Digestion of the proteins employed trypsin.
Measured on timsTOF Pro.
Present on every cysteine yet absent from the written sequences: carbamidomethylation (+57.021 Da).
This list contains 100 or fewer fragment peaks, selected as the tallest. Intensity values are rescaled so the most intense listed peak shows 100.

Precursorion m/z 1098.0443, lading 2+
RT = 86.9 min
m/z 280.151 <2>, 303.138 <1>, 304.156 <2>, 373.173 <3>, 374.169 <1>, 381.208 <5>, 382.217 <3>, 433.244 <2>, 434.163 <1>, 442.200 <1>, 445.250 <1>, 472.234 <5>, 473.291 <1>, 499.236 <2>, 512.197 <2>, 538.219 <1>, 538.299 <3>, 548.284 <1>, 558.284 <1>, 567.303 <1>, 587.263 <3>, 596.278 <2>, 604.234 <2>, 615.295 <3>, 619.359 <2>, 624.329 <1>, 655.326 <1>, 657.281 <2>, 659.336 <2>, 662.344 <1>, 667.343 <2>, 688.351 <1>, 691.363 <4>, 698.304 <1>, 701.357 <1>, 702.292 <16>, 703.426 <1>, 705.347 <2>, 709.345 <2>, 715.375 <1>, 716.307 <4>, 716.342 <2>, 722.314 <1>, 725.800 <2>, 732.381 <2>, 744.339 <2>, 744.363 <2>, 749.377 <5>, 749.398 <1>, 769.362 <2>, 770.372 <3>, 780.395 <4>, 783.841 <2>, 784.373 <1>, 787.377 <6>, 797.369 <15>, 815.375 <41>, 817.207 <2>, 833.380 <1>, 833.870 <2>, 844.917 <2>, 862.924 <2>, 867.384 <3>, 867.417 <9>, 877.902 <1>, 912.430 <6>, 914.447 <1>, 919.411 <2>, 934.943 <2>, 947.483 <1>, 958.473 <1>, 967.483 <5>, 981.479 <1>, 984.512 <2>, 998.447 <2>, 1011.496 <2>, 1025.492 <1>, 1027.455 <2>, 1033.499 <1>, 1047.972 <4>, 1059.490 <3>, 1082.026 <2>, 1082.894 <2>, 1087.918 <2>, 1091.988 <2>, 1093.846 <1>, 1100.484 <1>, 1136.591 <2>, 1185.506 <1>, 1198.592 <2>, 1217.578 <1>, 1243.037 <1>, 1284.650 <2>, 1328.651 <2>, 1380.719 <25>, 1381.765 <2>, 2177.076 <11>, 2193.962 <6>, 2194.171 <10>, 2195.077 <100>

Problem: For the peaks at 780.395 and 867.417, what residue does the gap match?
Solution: The gap is 87.022, which matches serine (S), residue mass 87.032.

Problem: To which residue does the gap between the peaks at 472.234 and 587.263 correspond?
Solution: With a residue mass of 115.027, aspartate (D) matches the gap of 115.029.

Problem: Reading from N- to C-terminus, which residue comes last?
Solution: That is lysine (K).

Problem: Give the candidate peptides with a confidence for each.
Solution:
  TAEAVDDIPFGIVSNDAVFSK (firm, 99%)

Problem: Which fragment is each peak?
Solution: 373.173 [b4+]; 381.208 [y3+]; 472.234 [b5+]; 587.263 [b6+]; 702.292 [b7+]; 780.395 [y7+]; 787.377 [a8+]; 797.369 [b8-H2O+]; 815.375 [b8+]; 867.417 [y8+]; 912.430 [b9+]; 947.483 [y18++]; 1059.490 [b10+]; 1136.591 [y11+]; 1328.651 [b13+]; 1380.719 [y13+]; 2195.077 [precursor+]

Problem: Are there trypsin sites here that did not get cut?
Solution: Zero.